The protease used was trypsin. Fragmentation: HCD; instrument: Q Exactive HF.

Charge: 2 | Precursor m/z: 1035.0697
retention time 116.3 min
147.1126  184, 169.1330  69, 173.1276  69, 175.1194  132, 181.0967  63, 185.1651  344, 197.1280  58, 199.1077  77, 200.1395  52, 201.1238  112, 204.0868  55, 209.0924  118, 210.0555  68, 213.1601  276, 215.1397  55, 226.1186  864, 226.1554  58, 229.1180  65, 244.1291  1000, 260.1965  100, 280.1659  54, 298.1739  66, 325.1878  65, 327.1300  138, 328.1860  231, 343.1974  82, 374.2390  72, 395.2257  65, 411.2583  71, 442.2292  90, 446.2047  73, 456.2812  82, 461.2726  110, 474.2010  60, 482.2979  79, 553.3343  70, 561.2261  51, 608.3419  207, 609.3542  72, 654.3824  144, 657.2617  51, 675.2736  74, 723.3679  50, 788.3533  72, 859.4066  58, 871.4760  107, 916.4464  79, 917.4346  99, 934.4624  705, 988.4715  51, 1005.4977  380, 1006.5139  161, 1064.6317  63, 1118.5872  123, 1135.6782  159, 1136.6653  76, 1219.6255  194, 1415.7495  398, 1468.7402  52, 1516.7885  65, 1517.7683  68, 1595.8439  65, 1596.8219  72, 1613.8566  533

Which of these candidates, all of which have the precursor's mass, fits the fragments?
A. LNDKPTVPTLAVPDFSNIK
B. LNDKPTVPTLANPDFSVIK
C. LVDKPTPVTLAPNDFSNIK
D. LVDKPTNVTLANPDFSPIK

The answer is C, LVDKPTPVTLAPNDFSNIK. Matched b and y fragment ions: 6 for A, 2 for B, 21 for C and 11 for D.

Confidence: 99%
Assignments: {"147.1126": "y1+", "169.1330": "internal PV-CO", "173.1276": "internal VT-CO", "181.0967": "internal PT-H2O", "185.1651": "a2+", "197.1280": "internal PV", "199.1077": "internal PT", "201.1238": "internal VT", "213.1601": "b2+", "215.1397": "internal TL", "226.1554": "internal KP", "244.1291": "internal DK", "260.1965": "y2+", "280.1659": "internal TPV-H2O", "298.1739": "internal TPV", "327.1300": "internal PND", "328.1860": "b3+", "343.1974": "internal VDK", "374.2390": "y3+", "395.2257": "internal PTPV", "411.2583": "internal PVTL", "442.2292": "internal DKPT", "456.2812": "b4+", "461.2726": "y4+", "474.2010": "internal PNDF", "482.2979": "internal PVTLA", "553.3343": "b5+", "561.2261": "internal PNDFS", "608.3419": "y5+", "654.3824": "b6+", "675.2736": "internal PNDFSN", "723.3679": "y6+", "871.4760": "y16++", "916.4464": "y8-H2O+", "917.4346": "y8-NH3+", "934.4624": "y8+", "988.4715": "y9-NH3+", "1005.4977": "y9+", "1064.6317": "b10+", "1118.5872": "y10+", "1135.6782": "b11+", "1219.6255": "y11+", "1415.7495": "y13+", "1516.7885": "y14+", "1595.8439": "y15-H2O+", "1596.8219": "y15-NH3+", "1613.8566": "y15+"}